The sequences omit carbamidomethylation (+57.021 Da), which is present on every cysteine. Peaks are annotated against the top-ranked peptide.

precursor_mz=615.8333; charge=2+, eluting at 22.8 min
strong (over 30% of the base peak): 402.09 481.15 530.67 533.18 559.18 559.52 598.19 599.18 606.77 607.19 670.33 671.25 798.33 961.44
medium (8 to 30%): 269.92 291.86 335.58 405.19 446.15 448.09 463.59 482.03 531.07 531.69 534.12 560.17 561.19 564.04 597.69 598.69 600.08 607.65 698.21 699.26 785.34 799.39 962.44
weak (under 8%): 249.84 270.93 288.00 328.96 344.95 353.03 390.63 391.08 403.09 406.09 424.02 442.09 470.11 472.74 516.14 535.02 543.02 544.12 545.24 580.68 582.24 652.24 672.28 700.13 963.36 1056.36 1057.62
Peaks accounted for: y4 (446.15) | y5 +S (533.18) | y6 +H (670.33) | y6(2+) (335.58) | y7 +Q (798.33) | y8 +Y (961.44) | y8(2+) (481.15) | y9(2+) +V (530.67) | y10(2+) +G (559.18) | b6 (698.21) | b7 +S (785.34) | b10 +TVA (1056.36) | y5-NH3 (516.14) | y6-H2O (652.24) | b5-NH3 (544.12) | a4 (405.19) | precursor-H2O(2+) (606.77) | y5+i (534.12) | y6+i (671.25) | y7+i (799.39) | y8+i (962.44)
Peptide matches:
  IGVYQHSTVAR, probability 0.99
Modifications: none | Formula: C54H87N17O16 | Calculated mass: 1229.6517 Da | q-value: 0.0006 | Order taken from the database: T8-A10

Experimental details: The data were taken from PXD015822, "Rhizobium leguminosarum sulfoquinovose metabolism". Source organism: Rhizobium cf. leguminosarum. The study examines how Rhizobium leguminosarum metabolises sulfoquinovose by comparing whole-cell proteomes of cultures grown with and without sulfoquinovose. Five biological replicates per growth condition were analysed by label-free quantification. Sample details: material: whole cell lysate; treatment: sulfoquinovose. Cleaved with trypsin. The measurements used LTQ Orbitrap Elite as the mass spectrometer and CID for fragmentation. Fragment masses are of low resolution, good to about 0.5 m/z.